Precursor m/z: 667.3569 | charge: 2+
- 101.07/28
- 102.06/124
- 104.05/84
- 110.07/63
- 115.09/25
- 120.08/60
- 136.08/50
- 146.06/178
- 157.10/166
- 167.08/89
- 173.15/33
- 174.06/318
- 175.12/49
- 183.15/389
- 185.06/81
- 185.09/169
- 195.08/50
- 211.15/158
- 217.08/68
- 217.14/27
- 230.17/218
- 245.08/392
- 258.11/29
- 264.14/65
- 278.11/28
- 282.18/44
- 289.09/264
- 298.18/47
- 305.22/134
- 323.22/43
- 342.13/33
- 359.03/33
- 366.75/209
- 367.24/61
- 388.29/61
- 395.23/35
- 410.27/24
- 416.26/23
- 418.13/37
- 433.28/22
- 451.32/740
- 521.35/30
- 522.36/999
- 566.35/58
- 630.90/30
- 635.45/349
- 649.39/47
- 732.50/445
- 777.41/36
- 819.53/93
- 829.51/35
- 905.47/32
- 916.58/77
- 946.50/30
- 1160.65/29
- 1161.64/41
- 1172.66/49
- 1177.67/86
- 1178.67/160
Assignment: [Acetyl]-MDEPSPLAK[TMTpro] [99%]
Monoisotopic mass: 1332.6920 Da
Intensity explained: 77%
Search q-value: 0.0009
Protein: Acetyl-CoA carboxylase 1 (Acaca, Q5SWU9)
Protein positions: 1-9
Organism: Mus musculus
Fragment assignments: 102.06 imm. E, 104.05 imm. M, 146.06 a1, 157.10 internal-PS-CO, 167.08 internal-PS-H2O, 174.06 b1, 183.15 internal-PL-CO, 185.09 internal-PS, 211.15 internal-PL, 217.08 internal-DE-CO, 245.08 internal-DE, 282.18 internal-PLA, 289.09 b2, 298.18 internal-SPL, 305.22 cleaved tag, 342.13 internal-DEP, 366.75 y4++, 395.23 internal-PSPL, 410.27 y5++, 418.13 b3, 451.32 y1, 522.36 y2, 635.45 y3, 732.50 y4, 819.53 y5, 916.58 y6, 1160.65 y8

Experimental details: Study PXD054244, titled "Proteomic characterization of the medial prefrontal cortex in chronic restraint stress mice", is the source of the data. Sample source (organism): Mus musculus. Sample conditions: material: medial prefrontal cortex. Digestion: trypsin. What were the spectra measured on? Orbitrap Fusion Lumos.